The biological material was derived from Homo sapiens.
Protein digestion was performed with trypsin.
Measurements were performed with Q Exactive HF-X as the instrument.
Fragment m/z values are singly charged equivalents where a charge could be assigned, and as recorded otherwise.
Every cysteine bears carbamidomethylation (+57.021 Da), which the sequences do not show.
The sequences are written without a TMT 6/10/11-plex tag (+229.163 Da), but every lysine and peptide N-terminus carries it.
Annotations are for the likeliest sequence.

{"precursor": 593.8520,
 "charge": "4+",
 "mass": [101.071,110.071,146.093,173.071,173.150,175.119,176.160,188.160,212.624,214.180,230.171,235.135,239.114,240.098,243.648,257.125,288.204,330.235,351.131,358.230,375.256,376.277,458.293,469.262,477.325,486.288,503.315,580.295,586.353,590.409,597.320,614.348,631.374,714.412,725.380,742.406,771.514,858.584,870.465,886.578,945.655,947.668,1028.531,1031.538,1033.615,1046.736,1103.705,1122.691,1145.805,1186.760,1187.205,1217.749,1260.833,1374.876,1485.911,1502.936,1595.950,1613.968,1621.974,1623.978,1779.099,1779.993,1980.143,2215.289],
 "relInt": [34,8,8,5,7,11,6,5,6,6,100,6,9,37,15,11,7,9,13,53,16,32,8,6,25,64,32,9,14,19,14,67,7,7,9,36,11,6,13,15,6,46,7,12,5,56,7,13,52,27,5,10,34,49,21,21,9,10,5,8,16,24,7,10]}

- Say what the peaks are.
  376.277 y1 | 477.325 y2 | 590.409 y3 | 947.668 y4 | 1046.736 y5 | 1145.805 y6 | 1260.833 y7 | 1374.876 y8 | 1502.936 y9 | 358.230 b1 | 486.288 b2 | 614.348 b3 | 742.406 b4 | 870.465 b5 | 1485.911 y9-17 | 1613.968 y10-17 | 469.262 b2-17 | 597.320 b3-17 | 725.380 b4-17 | 330.235 a1 | 458.293 a2 | 586.353 a3 | 714.412 a4 | 257.125 int. QQ | 101.071 imm(Q) | 230.171 intact tag

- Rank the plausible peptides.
  * QQQQQQNDVVKLTK - 99%

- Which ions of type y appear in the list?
  y1, y2, y3, y4, y5, y6, y7, y8 and y9.